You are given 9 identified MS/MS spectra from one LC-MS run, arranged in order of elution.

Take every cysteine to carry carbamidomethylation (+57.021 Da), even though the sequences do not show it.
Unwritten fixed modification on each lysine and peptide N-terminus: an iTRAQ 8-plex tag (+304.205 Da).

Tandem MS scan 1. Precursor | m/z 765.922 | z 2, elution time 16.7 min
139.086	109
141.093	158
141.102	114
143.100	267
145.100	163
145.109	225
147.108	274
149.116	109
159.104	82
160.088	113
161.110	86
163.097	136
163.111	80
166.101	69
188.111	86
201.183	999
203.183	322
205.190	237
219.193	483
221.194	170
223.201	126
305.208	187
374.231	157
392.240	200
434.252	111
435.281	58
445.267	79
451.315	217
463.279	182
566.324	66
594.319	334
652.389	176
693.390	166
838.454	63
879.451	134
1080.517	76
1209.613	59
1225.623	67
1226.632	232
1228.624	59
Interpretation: SAMVADSNK (confidence 99%)
Matched peaks: y1 (451.315), y3 (652.389), y5 (838.454), b1 (392.240), b2 (463.279), b3 (594.319), b4 (693.390), b6 (879.451), b8 (1080.517), b2-H2O (445.267), a2 (435.281), a3 (566.324), cleaved tag (305.208)

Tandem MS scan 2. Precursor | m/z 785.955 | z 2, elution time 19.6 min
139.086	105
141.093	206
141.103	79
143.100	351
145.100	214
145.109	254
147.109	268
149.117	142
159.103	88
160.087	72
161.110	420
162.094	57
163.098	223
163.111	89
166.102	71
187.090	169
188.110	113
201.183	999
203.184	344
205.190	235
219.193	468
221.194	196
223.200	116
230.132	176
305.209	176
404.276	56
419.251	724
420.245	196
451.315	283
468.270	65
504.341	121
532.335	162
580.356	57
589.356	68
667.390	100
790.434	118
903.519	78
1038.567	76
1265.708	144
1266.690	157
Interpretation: NIGSNLSEK isolated at M+1 (confidence 99%)
Matched peaks: y1 (451.315), y2 (580.356), y3 (667.390), y7 (1038.567), b1 (419.251), b2 (532.335), b3 (589.356), b5 (790.434), b6 (903.519), a2 (504.341), cleaved tag (305.209)

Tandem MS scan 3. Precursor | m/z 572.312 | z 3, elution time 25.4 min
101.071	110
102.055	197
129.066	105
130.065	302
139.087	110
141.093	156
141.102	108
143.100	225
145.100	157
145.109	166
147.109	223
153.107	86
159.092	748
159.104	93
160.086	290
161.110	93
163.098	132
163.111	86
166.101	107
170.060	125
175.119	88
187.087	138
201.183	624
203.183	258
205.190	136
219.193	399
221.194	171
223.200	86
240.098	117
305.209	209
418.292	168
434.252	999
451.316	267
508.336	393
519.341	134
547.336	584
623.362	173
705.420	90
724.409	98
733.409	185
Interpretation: EIWEQTDGK isolated at M+1 (confidence 98%)
Matched peaks: y1 (451.316), y2 (508.336), y3 (623.362), y4 (724.409), b1 (434.252), b2 (547.336), b3 (733.409), a2 (519.341), a3 (705.420), immonium Q (101.071), immonium E (102.055), immonium W (159.092), cleaved tag (305.209)

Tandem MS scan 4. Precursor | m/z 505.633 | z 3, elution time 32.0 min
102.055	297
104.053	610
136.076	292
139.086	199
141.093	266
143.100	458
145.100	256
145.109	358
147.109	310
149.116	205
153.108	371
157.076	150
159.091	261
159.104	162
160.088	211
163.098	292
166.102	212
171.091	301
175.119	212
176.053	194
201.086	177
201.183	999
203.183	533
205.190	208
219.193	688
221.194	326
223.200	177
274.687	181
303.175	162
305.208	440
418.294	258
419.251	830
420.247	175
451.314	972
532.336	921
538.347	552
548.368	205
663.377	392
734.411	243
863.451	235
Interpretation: NLMAELSK isolated at M+1 (confidence 99%)
Matched peaks: y1 (451.314), y2 (538.347), b1 (419.251), b2 (532.336), b3 (663.377), b4 (734.411), b5 (863.451), immonium E (102.055), immonium M (104.053), cleaved tag (305.208)

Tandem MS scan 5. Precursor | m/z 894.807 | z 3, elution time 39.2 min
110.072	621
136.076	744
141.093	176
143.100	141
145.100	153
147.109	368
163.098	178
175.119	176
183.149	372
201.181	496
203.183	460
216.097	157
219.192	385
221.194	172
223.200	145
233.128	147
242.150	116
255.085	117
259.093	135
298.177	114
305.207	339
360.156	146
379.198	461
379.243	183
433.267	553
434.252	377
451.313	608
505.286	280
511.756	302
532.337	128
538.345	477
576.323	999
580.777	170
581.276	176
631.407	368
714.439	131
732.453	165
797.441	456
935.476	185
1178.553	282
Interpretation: EAAPFDSSSVYALQLMQSK isolated at M+2 (confidence 90%)
Matched peaks: y1 (451.313), y2 (538.345), y4 (797.441), b1 (434.252), b2 (505.286), b3 (576.323), b6 (935.476), b9-H2O (1178.553), immonium Y (136.076)

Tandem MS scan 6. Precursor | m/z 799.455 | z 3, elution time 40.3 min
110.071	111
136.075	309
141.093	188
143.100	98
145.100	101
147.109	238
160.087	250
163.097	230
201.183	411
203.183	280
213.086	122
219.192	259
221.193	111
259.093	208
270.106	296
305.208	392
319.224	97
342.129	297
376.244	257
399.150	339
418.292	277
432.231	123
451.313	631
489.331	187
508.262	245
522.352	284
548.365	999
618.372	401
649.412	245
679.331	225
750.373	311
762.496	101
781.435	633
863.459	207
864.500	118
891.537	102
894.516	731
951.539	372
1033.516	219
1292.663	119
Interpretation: ALEYIGPDELVEITPK isolated at M+1 (confidence 99%)
Matched peaks: y1 (451.313), y2 (548.365), y3 (649.412), y4 (762.496), y5 (891.537), b1 (376.244), b2 (489.331), b3 (618.372), b4 (781.435), b5 (894.516), b6 (951.539), b9 (1292.663), int. PD (213.086), int. GPD (270.106), int. PDE (342.129), int. GPDE (399.150), immonium Y (136.075), cleaved tag (305.208)

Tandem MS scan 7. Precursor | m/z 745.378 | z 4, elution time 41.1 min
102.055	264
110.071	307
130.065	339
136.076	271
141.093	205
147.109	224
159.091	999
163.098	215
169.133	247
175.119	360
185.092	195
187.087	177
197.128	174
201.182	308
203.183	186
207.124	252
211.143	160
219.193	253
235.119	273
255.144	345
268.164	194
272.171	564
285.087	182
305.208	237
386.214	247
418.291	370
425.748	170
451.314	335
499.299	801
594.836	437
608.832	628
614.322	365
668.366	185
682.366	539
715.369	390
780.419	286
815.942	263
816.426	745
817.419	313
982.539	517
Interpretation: LTTFTNPHFPVAWDTETTDLNPR isolated at M+1 (confidence 99%)
Matched peaks: y1 (175.119), y2 (272.171), y3 (386.214), y4 (499.299), y5 (614.322), y6 (715.369), y7 (816.426), b1 (418.291), b6 (982.539), b8++ (608.832), b9++ (682.366), b11++ (780.419), b12++ (815.942), y2-NH3 (255.144), int. PV-CO (169.133), int. PV (197.128), int. PH-CO (207.124), int. PH (235.119), int. PVA (268.164), immonium E (102.055), immonium H (110.071), immonium W (159.091)

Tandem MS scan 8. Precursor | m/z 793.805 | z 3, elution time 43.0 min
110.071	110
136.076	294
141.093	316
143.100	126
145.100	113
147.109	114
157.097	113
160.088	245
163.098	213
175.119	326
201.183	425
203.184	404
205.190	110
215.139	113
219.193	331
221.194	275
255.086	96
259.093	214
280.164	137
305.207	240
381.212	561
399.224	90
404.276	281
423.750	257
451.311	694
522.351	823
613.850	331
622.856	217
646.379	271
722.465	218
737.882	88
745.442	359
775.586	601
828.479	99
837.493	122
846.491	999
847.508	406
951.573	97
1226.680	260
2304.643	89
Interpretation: VNQVTPSLTLAIDSLAK isolated at M+1 (confidence 99%)
Matched peaks: y1 (451.311), y2 (522.351), y4 (722.465), y5 (837.493), b1 (404.276), b3 (646.379), b4 (745.442), b5 (846.491), b5-H2O (828.479), b9-H2O (1226.680), cleaved tag (305.207)

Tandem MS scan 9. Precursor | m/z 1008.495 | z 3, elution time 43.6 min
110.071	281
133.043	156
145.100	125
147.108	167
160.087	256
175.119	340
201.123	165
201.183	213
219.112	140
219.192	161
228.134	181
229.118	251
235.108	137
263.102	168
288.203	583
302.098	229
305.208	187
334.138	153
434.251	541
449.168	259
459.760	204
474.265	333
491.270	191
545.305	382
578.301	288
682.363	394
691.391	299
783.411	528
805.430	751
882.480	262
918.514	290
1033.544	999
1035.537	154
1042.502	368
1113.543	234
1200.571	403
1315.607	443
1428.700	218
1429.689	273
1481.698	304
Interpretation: EGSLNLDFADDIIDSACVTHAGEIR isolated at M+1 (confidence 99%)
Matched peaks: y1 (175.119), y2 (288.203), y4 (474.265), y5 (545.305), y6 (682.363), y7 (783.411), y8 (882.480), y9 (1042.502), y10 (1113.543), y11 (1200.571), y12 (1315.607), y13 (1428.700), b1 (434.251), b2 (491.270), b3 (578.301), b4 (691.391), b5 (805.430), b6 (918.514), b7 (1033.544), b11 (1481.698), int. SL (201.123), int. FA (219.112), int. LN (228.134), int. LD (229.118), int. DF-CO (235.108), int. DF (263.102), int. ADD (302.098), int. DFA (334.138), int. DFAD (449.168), immonium H (110.071), immonium C(cam) (133.043)

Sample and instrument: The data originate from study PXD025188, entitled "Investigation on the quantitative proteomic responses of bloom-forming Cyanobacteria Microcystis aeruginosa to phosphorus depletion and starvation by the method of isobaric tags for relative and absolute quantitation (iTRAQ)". Sample species: Microcystis aeruginosa. The study asks how phosphorus limitation changes the proteome of the bloom-forming cyanobacterium Microcystis aeruginosa FACHB-905 and its microcystin production. Cultures were grown for 7 days at 5.4, 0.054 or 0 mg/L phosphorus, and biological replicates were combined in one 8-plex iTRAQ experiment. The runs are the 15 SCX fractions of that single labelled mixture. Recorded for this sample: strain: FACHB-905; material: cells; medium: BG-11 with varied phosphorus; time: 7 days; mixed conditions: phosphorus 5.4 mg/L (2 replicates), 0.054 mg/L (3 replicates), 0 mg/L (3 replicates); fraction: SCX fraction 8. Peptides were produced with trypsin as the protease. Note that the data were acquired on Q Exactive HF with HCD fragmentation.